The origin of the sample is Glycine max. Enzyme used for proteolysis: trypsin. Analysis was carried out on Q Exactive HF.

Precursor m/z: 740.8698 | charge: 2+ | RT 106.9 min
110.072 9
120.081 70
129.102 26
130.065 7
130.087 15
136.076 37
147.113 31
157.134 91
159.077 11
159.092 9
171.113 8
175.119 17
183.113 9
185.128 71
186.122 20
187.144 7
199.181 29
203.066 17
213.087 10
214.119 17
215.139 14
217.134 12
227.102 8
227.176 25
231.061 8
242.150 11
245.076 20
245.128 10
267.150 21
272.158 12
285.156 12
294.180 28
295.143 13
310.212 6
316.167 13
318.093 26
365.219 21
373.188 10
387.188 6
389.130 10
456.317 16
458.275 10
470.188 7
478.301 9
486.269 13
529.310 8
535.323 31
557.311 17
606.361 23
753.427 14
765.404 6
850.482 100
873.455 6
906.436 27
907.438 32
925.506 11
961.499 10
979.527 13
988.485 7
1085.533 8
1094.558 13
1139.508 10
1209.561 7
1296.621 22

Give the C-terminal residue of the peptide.
Lysine, symbol K.

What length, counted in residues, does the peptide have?
Residues: 14.

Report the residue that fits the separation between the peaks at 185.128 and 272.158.
Gap: 87.030 | Match: serine (S) | Residue mass: 87.032

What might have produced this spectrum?
LASDDEPFAGLAFK
Conf.: firm

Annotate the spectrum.
120.081 imm. F | 129.102 y1-H2O | 130.087 y1-NH3 | 147.113 y1 | 157.134 a2 | 159.077 internal AS | 171.113 internal GL | 185.128 b2 | 203.066 internal SD | 217.134 internal PF-CO | 227.102 internal EP | 231.061 internal DD | 242.150 internal AGL | 245.076 internal DE | 245.128 internal PF | 272.158 b3 | 294.180 y2 | 316.167 internal PFA | 318.093 internal SDD | 365.219 y3 | 373.188 internal PFAG | 387.188 b4 | 389.130 internal ASDD | 478.301 y4 | 486.269 internal PFAGL | 535.323 y5 | 557.311 internal PFAGLA | 606.361 y6 | 753.427 y7 | 850.482 y8 | 979.527 y9 | 1094.558 y10 | 1209.561 y11 | 1296.621 y12

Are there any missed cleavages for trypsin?
It has none.